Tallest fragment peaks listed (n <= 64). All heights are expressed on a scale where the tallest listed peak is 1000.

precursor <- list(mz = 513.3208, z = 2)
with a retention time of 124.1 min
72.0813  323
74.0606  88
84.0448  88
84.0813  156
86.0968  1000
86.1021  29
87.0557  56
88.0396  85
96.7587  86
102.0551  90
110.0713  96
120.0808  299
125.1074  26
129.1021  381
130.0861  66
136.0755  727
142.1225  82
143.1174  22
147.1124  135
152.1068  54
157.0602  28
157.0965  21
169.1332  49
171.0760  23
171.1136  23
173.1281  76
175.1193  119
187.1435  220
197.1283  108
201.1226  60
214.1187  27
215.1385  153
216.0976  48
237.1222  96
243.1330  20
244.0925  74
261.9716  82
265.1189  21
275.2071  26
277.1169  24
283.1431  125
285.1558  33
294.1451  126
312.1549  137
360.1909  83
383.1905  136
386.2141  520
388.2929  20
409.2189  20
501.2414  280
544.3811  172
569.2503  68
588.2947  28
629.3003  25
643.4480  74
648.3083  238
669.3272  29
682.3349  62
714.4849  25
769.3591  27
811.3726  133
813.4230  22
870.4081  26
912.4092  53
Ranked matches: {"(-17.03)-QTVAVGVIKK": 0.99}
Calculated mass: 1024.6281 Da | Intensity explained: 39% | Cleavages seen: 6 of 9 | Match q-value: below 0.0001 | Order taken from the database: Q1-V3, G6-V7
Fragment assignments:
72.0813  323 Imm-V
74.0606  88 Imm-T
84.0448  88 a1
84.0813  156 Imm-K-NH3
86.0968  1000 Imm-L/I
86.1021  29 ?
87.0557  56 ?
88.0396  85 ?
96.7587  86 ?
102.0551  90 ?
110.0713  96 ?
120.0808  299 ?
125.1074  26 ?
129.1021  381 y1-H2O
130.0861  66 y1-NH3
136.0755  727 ?
142.1225  82 ?
143.1174  22 ?
147.1124  135 y1
152.1068  54 ?
157.0602  28 ?
157.0965  21 ?
169.1332  49 ?
171.0760  23 ?
171.1136  23 ?
173.1281  76 ?
175.1193  119 ?
187.1435  220 ?
197.1283  108 ?
201.1226  60 ?
214.1187  27 ?
215.1385  153 ?
216.0976  48 ?
237.1222  96 ?
243.1330  20 ?
244.0925  74 ?
261.9716  82 ?
265.1189  21 ?
275.2071  26 y2
277.1169  24 ?
283.1431  125 ?
285.1558  33 ?
294.1451  126 b3-H2O
312.1549  137 b3
360.1909  83 ?
383.1905  136 b4
386.2141  520 ?
388.2929  20 y3
409.2189  20 ?
501.2414  280 ?
544.3811  172 y5
569.2503  68 ?
588.2947  28 ?
629.3003  25 ?
643.4480  74 y6
648.3083  238 ?
669.3272  29 ?
682.3349  62 ?
714.4849  25 y7
769.3591  27 ?
811.3726  133 ?
813.4230  22 ?
870.4081  26 ?
912.4092  53 ?

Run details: This sample is of Trichoplax sp. H2 origin. Conditions of this sample: material: whole animals. Digested with trypsin. These are HCD spectra acquired on Q Exactive.